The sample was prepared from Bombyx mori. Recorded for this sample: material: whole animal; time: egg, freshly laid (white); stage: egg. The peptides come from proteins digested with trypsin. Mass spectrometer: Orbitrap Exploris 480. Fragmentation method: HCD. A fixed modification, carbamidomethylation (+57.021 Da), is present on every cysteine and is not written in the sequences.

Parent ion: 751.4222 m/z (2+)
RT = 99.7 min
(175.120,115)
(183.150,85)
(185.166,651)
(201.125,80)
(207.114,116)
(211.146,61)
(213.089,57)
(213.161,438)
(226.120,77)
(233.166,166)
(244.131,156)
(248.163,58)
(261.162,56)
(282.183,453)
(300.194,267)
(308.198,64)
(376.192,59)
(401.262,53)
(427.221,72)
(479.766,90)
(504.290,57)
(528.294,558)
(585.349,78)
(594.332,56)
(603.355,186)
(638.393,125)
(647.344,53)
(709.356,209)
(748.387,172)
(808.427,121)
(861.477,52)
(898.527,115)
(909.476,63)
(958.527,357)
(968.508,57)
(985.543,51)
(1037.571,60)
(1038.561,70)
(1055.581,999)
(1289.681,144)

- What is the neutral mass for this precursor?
  1500.830 Da, the result of (m/z minus 1.00728) times 2.

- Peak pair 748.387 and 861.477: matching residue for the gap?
  Delta = 113.090; match: leucine or isoleucine (L/I) (residue mass 113.084).

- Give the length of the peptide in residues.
  14 amino acid residues.

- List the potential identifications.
  VISFPPITNADVTK
Est. probability: 99%

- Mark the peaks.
  183.150 = internal PI-28 | 185.166 = a2 | 201.125 = internal IS | 211.146 = internal PI | 213.161 = b2 | 248.163 = y2 | 282.183 = b3-18 | 300.194 = b3 | 308.198 = internal PPI | 479.766 = y9(2+) | 528.294 = y10(2+) | 594.332 = internal PPITNA | 647.344 = y6 | 748.387 = y7 | 861.477 = y8 | 958.527 = y9 | 1037.571 = y10-18 | 1038.561 = y10-17 | 1055.581 = y10 | 1289.681 = y12

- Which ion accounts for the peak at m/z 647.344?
  The peak at m/z 647.344 comes from y6, that is, the last 6 residues (NADVTK), charge 1+.

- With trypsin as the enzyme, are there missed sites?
  No missed cleavages.

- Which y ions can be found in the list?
  y2, y6, y7, y8, y9, y10 and y12.

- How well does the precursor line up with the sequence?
  A theoretical m/z of 751.4167 puts the error at +7.4 ppm.